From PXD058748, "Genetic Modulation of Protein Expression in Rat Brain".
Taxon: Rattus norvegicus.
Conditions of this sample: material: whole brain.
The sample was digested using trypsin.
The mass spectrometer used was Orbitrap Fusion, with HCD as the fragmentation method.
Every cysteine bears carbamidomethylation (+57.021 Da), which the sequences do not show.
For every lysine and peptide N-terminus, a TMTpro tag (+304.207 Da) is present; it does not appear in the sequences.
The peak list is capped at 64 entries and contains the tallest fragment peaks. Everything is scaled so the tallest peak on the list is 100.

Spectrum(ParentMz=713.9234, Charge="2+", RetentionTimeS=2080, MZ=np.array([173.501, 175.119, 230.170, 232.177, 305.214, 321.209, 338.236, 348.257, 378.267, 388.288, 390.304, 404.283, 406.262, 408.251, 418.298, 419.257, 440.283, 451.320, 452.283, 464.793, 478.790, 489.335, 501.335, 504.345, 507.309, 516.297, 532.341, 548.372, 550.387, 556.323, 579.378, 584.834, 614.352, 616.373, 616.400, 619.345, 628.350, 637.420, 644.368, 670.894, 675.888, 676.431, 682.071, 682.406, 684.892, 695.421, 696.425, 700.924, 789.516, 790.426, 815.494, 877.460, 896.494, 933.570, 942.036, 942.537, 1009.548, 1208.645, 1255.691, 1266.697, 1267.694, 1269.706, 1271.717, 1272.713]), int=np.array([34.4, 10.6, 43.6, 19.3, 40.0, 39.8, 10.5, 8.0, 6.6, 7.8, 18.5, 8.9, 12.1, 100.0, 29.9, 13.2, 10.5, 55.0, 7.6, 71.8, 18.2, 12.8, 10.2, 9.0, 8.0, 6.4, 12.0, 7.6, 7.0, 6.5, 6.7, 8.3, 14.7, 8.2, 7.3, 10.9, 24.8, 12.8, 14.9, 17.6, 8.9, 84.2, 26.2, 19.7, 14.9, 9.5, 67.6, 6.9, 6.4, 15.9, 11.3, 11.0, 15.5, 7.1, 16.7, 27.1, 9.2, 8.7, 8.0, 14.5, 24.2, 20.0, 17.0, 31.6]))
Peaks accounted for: 305.214 (tag ion) | 390.304 (a1) | 418.298 (b1) | 451.320 (y1) | 489.335 (b2) | 550.387 (y2) | 637.420 (y3) | 790.426 (b5) | 877.460 (b6) | 1009.548 (y7)
Match: LAGEDSVK
Chance of being right: 0.90
Modifications: only the fixed ones
Elemental formula: C50[13C]14H109N11[15N]4O20
Theoretical neutral mass: 1425.8324 Da
Explained intensity: 17%
Measured neutral mass: 1425.832 Da
Residues the ladder does not order: G3-D5